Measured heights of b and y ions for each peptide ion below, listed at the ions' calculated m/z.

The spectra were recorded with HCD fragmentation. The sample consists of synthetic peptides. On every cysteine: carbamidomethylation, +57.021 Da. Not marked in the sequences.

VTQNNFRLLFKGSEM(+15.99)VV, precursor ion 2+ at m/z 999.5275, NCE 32
201.123 <150> = b2; 217.155 <95> = y2; 329.182 <39> = b3; 364.190 <152> = y3; 443.225 <70> = b4; 487.264 <38> = b8^2; 493.233 <50> = y4; 557.268 <82> = b5; 637.286 <41> = y6; 709.899 <205> = b12^2
753.415 <164> = b13^2; 765.381 <270> = y7; 778.419 <49> = y13^2; 817.936 <365> = b14^2; 835.440 <82> = y14^2; 860.437 <380> = b7; 891.454 <344> = b15^2; 899.469 <96> = y15^2; 912.450 <236> = y8; 940.988 <196> = b16^2
949.993 <305> = y16^2; 973.521 <280> = b8; 1025.534 <52> = y9; 1086.605 <999> = b9; 1233.674 <943> = b10; 1294.719 <40> = y11; 1361.769 <888> = b11; 1418.790 <168> = b12; 1505.822 <87> = b13; 1634.865 <168> = b14

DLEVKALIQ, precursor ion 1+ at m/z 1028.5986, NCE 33
147.076 <39> = y1; 229.118 <359> = b2; 260.160 <37> = y2; 358.161 <999> = b3; 373.245 <9> = y3; 444.282 <10> = y4; 457.229 <349> = b4; 572.377 <170> = y5; 585.324 <91> = b5; 656.361 <663> = b6
671.445 <50> = y6; 769.445 <395> = b7; 800.488 <8> = y7; 882.529 <106> = b8; 913.572 <6> = y8

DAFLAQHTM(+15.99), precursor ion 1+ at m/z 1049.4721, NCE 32
187.071 <54> = b2; 267.101 <218> = y2; 334.140 <850> = b3; 404.160 <999> = y3; 447.224 <566> = b4; 518.261 <581> = b5; 532.218 <180> = y4; 603.255 <268> = y5; 646.320 <183> = b6; 716.340 <105> = y6
783.378 <564> = b7; 863.408 <40> = y7; 884.426 <363> = b8; 934.445 <54> = y8

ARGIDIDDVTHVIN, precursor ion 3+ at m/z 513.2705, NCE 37
133.061 <473> = y1; 228.146 <35> = b2; 246.145 <25> = y2; 257.143 <23> = b5^2; 285.167 <17> = b3; 313.685 <7> = b6^2; 345.213 <8> = y3; 371.198 <7> = b7^2; 398.251 <72> = b4; 428.712 <10> = b8^2
478.246 <23> = b9^2; 482.272 <32> = y4; 513.278 <999> = b5; 528.770 <34> = b10^2; 583.320 <106> = y5; 597.299 <135> = b11^2; 626.362 <108> = b6; 646.833 <30> = b12^2; 682.388 <14> = y6; 741.389 <103> = b7
797.415 <28> = y7; 856.416 <237> = b8; 912.442 <15> = y8; 955.484 <47> = b9; 1056.532 <180> = b10; 1193.591 <6> = b11

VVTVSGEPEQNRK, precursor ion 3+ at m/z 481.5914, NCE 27
147.113 <10> = y1; 199.144 <172> = b2; 273.161 <2> = y4^2; 300.192 <30> = b3; 303.214 <3> = y2; 386.209 <117> = y6^2; 399.260 <2> = b4; 417.257 <8> = y3; 450.730 <5> = y7^2; 479.241 <59> = y8^2
522.757 <406> = y9^2; 545.315 <21> = y4; 572.291 <164> = y10^2; 622.815 <999> = y11^2; 672.349 <110> = y12^2; 672.356 <110> = b7; 674.358 <9> = y5; 771.411 <193> = y6; 900.453 <9> = y7; 957.475 <26> = y8
1026.510 <4> = b10; 1044.507 <115> = y9; 1143.575 <5> = y10

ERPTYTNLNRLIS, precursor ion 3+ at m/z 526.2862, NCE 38
106.050 <233> = y1; 219.134 <59> = y2; 286.151 <189> = b2; 324.161 <12> = b5^2; 374.685 <39> = b6^2; 383.204 <12> = b3; 431.706 <14> = b7^2; 484.251 <323> = b4; 488.248 <24> = b8^2; 488.319 <70> = y4
602.362 <412> = y5; 623.320 <999> = b10^2; 647.315 <303> = b5; 679.862 <197> = b11^2; 715.446 <199> = y6; 736.404 <34> = b12^2; 748.362 <97> = b6; 829.489 <176> = y7; 862.405 <210> = b7; 930.537 <41> = y8
975.489 <15> = b8; 1089.532 <31> = b9

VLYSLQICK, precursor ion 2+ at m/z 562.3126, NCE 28
147.113 <28> = y1; 213.160 <316> = b2; 307.143 <114> = y2; 374.705 <5> = y6^2; 376.223 <24> = b3; 420.228 <85> = y3; 456.236 <82> = y7^2; 463.255 <12> = b4; 512.778 <13> = y8^2; 548.286 <77> = y4
576.339 <4> = b5; 661.370 <124> = y5; 704.398 <7> = b6; 748.402 <384> = y6; 911.466 <999> = y7; 1024.550 <128> = y8